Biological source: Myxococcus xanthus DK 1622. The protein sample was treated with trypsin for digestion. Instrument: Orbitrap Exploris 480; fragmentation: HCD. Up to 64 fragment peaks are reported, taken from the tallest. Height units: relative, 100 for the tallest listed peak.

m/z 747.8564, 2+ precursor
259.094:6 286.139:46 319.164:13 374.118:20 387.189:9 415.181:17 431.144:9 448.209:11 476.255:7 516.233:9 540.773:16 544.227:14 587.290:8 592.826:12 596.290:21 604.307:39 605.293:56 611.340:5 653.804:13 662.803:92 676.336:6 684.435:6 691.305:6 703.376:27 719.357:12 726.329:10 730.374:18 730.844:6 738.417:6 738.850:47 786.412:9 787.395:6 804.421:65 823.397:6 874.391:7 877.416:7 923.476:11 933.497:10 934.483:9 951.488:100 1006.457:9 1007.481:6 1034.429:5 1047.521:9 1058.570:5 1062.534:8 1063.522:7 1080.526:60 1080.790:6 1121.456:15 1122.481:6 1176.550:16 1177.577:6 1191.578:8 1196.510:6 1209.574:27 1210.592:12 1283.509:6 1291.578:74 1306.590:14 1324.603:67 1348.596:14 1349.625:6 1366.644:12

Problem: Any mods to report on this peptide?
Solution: Nope.

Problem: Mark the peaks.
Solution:
int. EE 259.094
b3 286.139
y3 319.164
int. DEE 374.118
a4 387.189
b4 415.181
y4 448.209
y8(2+) 476.255
a5 516.233
y9(2+) 540.773
b5 544.227
y5-NH3 587.290
y10-H2O(2+) 596.290
y5 604.307
y10(2+) 605.293
y11-H2O(2+) 653.804
y11(2+) 662.803
b6 691.305
y6 703.376
y12(2+) 719.357
prec-H2O(2+) 738.850
y7-H2O 786.412
y7-NH3 787.395
y7 804.421
y8-H2O 933.497
y8 951.488
b9 1047.521
y9-H2O 1062.534
y9-NH3 1063.522
y9 1080.526
b10 1176.550
y10-H2O 1191.578
y10 1209.574
b11 1291.578
y11-H2O 1306.590
y11 1324.603
b12 1348.596

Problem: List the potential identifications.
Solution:
1) GIDEEFTVREDGK - 99%

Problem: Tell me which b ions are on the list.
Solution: b3, b4, b5, b6, b9, b10, b11 and b12.

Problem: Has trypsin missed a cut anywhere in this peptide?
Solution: Yes, 1; the enzyme did not cut after R9.